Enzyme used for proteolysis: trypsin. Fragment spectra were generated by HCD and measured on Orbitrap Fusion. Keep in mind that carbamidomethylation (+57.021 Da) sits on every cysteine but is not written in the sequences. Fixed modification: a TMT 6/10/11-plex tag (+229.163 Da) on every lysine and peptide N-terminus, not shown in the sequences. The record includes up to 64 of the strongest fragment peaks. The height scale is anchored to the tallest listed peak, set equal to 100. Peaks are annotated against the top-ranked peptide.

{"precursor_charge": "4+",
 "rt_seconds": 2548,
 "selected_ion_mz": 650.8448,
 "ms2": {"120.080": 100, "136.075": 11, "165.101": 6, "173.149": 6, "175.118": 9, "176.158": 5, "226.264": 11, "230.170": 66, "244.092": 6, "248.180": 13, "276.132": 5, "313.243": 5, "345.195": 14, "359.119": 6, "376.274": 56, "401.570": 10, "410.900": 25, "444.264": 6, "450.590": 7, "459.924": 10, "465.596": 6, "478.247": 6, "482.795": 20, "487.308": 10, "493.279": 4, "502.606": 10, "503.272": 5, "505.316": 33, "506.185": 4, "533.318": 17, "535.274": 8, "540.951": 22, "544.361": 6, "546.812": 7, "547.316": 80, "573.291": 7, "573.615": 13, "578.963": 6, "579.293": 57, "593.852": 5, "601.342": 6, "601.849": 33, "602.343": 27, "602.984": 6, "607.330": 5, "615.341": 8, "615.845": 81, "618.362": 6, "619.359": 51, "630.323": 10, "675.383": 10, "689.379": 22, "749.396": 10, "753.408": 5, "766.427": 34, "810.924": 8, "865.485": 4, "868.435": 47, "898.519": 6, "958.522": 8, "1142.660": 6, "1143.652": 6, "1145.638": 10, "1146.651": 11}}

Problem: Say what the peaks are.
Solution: 120.080 imm(F) | 615.845 b6++ | 547.316 b5++ | 230.170 cleaved tag | 579.293 b10+++ | 376.274 y1+ | 619.359 y3+ | 868.435 b10++ | 766.427 y4+ | 505.316 y2+ | 410.900 b6+++ | 689.379 b7++ | 540.951 b9+++ | 482.795 b4++ | 345.195 b1+ | 136.075 imm(Y) | 749.396 y4-NH3+ | 502.606 b8+++ | 459.924 b7+++ | 487.308 y2-H2O+ | 810.924 b9++ | 244.092 internal QD | 359.119 internal QDD | 444.264 b2+ | 753.408 b8++ | 276.132 internal FQ | 607.330 b3+ | 506.185 internal FQDD

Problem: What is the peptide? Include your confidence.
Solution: {"DVYKEHFQDDVFNEK": 0.99}

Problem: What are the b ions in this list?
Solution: b1, b2, b3, b4, b5, b6, b7, b8, b9 and b10.

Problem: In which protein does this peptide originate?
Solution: Nicotinamide phosphoribosyltransferase (NAMPT, P43490), residues 85 to 99.

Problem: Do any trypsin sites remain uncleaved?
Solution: The enzyme failed to cut after K4, giving a count of 1.